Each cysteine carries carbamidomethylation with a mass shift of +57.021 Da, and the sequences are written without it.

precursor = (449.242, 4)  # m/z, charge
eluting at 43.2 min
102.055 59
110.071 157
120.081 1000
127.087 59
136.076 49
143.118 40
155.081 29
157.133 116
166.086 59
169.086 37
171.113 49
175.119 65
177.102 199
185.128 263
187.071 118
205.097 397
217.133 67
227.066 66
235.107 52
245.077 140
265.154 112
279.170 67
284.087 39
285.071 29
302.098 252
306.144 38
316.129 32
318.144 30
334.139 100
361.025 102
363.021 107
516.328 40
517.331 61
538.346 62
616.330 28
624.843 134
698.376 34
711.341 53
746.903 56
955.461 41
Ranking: {"FGPPFPIRNDDIHLR": "probable, 90%"}
Modifications: none
Chemical formula: C83H124N24O21
Matched intensity: 51%
Backbone bonds with an ion: 6 of 14
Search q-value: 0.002
Protein match: Cryptocyanin (O3P69_003801, A0AAW0UGX5)
Residues: 274-288
Precursor neutral mass: 1792.939 Da
Residues whose order the peaks leave open: F1-G2, P6-D11, I12-L14
Assigned peaks: 120.081 imm. F, 205.097 b2, 177.102 a2, 110.071 imm. H, 624.843 y10++, 175.119 y1, 538.346 y4, 127.087 int. GP-CO, 746.903 y12++, 711.341 int. PIRNDD, 698.376 y11++, 155.081 int. GP, 616.330 y10-NH3++

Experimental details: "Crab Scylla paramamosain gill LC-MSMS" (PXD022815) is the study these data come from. The biological source of the sample is Scylla paramamosain. Label-free proteomics of mud crab gills to study responses to low (5 ppt) and high (33 ppt) salinity compared with 25 ppt control, after 6 hours and 10 days of exposure. Three individuals per group were sampled. Digestion protease: trypsin. MS2 spectra: HCD, acquired on Orbitrap Fusion Lumos.